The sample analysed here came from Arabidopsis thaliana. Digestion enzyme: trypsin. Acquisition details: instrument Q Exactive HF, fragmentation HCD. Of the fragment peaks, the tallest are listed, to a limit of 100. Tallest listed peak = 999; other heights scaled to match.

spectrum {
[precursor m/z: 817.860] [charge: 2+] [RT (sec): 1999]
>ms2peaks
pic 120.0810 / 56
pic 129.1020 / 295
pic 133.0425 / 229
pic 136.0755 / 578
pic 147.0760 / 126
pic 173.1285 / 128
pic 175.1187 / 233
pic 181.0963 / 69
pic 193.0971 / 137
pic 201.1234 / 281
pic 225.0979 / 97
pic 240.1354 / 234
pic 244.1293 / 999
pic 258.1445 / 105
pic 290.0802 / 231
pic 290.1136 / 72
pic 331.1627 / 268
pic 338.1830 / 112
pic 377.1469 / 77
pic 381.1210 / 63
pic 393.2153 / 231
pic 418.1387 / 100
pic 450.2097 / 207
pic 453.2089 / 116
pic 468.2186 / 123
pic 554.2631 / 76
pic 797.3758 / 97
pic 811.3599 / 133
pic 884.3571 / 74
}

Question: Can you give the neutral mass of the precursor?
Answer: By the relation M = (m/z − 1.00728) × 2, M is 1633.705 Da.

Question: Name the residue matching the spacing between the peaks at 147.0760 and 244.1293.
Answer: The residue matching the gap of 97.0533 is proline (P), residue mass 97.0528.

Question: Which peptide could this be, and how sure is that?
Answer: {"ISGYC(cam)EQTDIHSPQ": 0.99}

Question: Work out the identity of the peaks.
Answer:
- 133.0425: C(cam) immonium
- 136.0755: Y immonium
- 147.0760: y1
- 173.1285: a2
- 201.1234: b2
- 225.0979: int. HS
- 240.1354: b3-H2O
- 244.1293: y2
- 258.1445: b3
- 290.0802: int. C(cam)E
- 331.1627: y3
- 338.1830: int. IHS
- 381.1210: int. GYC(cam)
- 418.1387: int. C(cam)EQ
- 450.2097: y4-H2O
- 453.2089: int. DIHS
- 468.2186: y4
- 797.3758: y7

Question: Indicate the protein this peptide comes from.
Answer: ABC transporter G family member 35 (ABCG35, Q7PC86), residues 926 to 939; number of other genes with the same peptide: 6.

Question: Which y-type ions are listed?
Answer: y1, y2, y3, y4 and y7.

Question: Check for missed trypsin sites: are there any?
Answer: No.